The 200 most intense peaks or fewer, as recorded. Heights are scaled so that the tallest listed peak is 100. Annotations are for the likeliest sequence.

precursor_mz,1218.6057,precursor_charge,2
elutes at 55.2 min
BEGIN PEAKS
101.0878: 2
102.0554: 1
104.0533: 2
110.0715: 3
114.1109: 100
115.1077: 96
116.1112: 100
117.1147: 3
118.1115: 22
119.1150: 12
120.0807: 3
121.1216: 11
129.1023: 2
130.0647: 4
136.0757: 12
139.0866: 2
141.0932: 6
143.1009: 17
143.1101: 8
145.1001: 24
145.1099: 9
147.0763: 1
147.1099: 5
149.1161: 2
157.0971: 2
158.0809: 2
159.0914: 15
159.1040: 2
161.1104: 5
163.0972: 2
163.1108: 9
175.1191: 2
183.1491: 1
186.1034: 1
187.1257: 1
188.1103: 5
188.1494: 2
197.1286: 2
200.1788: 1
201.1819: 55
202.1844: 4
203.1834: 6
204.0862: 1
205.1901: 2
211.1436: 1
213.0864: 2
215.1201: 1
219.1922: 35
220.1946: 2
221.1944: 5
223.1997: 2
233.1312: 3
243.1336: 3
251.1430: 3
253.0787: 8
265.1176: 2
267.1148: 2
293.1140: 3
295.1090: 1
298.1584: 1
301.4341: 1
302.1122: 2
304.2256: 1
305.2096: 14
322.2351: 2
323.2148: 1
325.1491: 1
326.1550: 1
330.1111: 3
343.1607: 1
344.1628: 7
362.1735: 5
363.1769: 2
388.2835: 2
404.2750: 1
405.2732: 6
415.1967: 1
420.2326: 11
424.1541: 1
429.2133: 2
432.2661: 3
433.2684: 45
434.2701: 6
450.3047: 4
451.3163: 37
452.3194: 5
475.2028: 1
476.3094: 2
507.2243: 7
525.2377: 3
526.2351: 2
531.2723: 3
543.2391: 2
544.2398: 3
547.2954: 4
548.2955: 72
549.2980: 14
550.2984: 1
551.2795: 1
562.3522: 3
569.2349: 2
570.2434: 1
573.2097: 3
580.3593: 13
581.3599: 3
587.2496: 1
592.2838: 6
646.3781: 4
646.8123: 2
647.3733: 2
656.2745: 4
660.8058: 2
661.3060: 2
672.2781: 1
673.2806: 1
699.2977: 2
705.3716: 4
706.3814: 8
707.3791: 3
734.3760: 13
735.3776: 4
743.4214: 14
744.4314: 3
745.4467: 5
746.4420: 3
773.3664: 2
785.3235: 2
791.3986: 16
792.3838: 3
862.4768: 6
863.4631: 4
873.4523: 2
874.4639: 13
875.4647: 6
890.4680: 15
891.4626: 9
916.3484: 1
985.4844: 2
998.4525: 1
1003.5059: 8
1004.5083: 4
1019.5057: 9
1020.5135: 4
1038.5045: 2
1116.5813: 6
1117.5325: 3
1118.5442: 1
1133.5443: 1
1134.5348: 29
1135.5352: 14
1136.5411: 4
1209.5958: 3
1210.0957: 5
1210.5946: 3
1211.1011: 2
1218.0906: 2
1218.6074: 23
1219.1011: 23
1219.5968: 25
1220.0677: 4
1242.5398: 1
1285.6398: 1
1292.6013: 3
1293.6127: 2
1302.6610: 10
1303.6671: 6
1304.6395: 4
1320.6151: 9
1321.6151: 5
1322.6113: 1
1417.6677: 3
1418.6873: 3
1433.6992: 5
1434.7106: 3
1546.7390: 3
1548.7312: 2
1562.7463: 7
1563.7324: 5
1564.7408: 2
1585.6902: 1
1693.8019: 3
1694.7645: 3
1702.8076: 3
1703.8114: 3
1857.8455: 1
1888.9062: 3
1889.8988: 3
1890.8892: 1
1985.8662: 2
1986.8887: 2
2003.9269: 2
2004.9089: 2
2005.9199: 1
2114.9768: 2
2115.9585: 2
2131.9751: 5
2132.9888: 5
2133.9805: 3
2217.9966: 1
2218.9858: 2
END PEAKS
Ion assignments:
y1 +K[iTRAQ8plex]: 451.3163
y2 +E: 580.3593
y3 +Y: 743.4214
y4 +M: 874.4639
y5 +E: 1003.5059
y6 +L: 1116.5813
y7 +W: 1302.6610
y9 +ED: 1546.7390
y11 +GV: 1702.8076
y12 +W: 1888.9062
y13 +D: 2003.9269
b1 +[iTRAQ8plex]-Q: 433.2684
b2 +D: 548.2955
b3 +W: 734.3760
b4 +G: 791.3986
b5 +V: 890.4680
b6 +E: 1019.5057
b7 +D: 1134.5348
b8 +W: 1320.6151
b9 +L: 1433.6992
b10 +E: 1562.7463
b11 +M: 1693.8019
b13 +YE: 1985.8662
y2-H2O: 562.3522
y5-H2O: 985.4844
y7-NH3: 1285.6398
b2-NH3: 531.2723
a1: 405.2732
a3: 706.3814
a5: 862.4768
precursor-H2O²⁺: 1209.5958
precursor-NH3²⁺: 1210.0957
precursor²⁺: 1218.6074
internal GV-CO: 129.1023
internal GV: 157.0971
internal LE: 243.1336
internal YE-CO: 265.1176
internal MY-CO: 267.1148
internal YE: 293.1140
internal MY: 295.1090
internal DW: 302.1122
internal DWL: 415.1967
internal EMY: 424.1541
internal WLE: 429.2133
internal EDWL: 544.2398
E immonium: 102.0554
M immonium: 104.0533
Y immonium: 136.0757
W immonium: 159.0914
whole tag: 305.2096
reporter: 114.1109
reporter: 115.1077
reporter: 116.1112
reporter: 117.1147
reporter: 118.1115
reporter: 119.1150
reporter: 121.1216
b1+i: 434.2701
y1+i: 452.3194
b2+i: 549.2980
b2+2i: 550.2984
y2+i: 581.3599
a3+i: 707.3791
b3+i: 735.3776
y3+i: 744.4314
y4+i: 875.4647
y5+i: 1004.5083
b6+i: 1020.5135
b7+i: 1135.5352
b7+2i: 1136.5411
precursor-NH3²⁺+i: 1210.5946
precursor-NH3²⁺+2i: 1211.1011
precursor²⁺+i: 1219.1011
precursor²⁺+2i: 1219.5968
y7+i: 1303.6671
b8+i: 1321.6151
b8+2i: 1322.6113
b9+i: 1434.7106
y11+i: 1703.8114
y12+i: 1889.8988
y12+2i: 1890.8892
Peptide call: [iTRAQ8plex]-QDWGVEDWLEMYEK[iTRAQ8plex]
Match confidence: confident
Precursor error: +1.6 ppm; Intensity explained: 68%; Bond coverage: 13 of 13; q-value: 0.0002; Source protein: Putative thiopurine S-methyltransferase isoform X1 (C7M84_021880, A0A423UBD6); Location: 68-81

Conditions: Source species: Penaeus vannamei. Sample details: material: hepatopancreas; treatment: white spot syndrome virus infection; time: 12 h post infection. Peptides were generated by digestion with trypsin. Data acquired on Q Exactive HF.